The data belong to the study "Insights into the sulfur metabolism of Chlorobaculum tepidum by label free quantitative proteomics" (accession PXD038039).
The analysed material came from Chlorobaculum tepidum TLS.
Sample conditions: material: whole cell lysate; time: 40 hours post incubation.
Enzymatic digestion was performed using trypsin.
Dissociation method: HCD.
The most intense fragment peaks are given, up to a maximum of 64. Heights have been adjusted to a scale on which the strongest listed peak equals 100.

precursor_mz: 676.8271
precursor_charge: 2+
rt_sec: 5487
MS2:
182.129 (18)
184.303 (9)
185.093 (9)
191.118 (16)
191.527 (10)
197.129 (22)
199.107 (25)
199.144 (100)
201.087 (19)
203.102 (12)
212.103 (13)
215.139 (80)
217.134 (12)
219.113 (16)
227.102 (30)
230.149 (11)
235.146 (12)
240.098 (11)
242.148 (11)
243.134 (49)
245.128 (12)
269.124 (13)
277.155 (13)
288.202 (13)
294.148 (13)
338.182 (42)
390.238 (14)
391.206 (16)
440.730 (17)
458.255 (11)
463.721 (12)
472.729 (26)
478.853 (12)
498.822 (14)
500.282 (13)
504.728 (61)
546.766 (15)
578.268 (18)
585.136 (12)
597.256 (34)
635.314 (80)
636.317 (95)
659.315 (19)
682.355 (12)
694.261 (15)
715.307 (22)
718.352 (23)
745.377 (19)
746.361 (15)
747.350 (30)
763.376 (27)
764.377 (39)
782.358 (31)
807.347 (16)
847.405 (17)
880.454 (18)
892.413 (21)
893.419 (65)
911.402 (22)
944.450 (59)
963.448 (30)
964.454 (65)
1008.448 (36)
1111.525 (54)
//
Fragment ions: 338.182 -> y2, 635.314 -> y5, 763.376 -> y6, 892.413 -> y7, 963.448 -> y8, 243.134 -> b2, 546.766 -> y9-18(2+), 215.139 -> a2
Suggested sequence: ELFAEQPAEYR (0.99)
PTMs: none
Chemical formula: C61H89N15O20
Theoretical neutral mass: 1351.6408 Da
Precursor error: -0.9 ppm
Intensity explained: 20%
Cleavages seen: 6 of 10
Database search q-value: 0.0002
From protein: Transketolase (tkt, Q8KBB9)
Location: 609-619
Organism: Chlorobaculum tepidum
Measured neutral mass: 1351.640 Da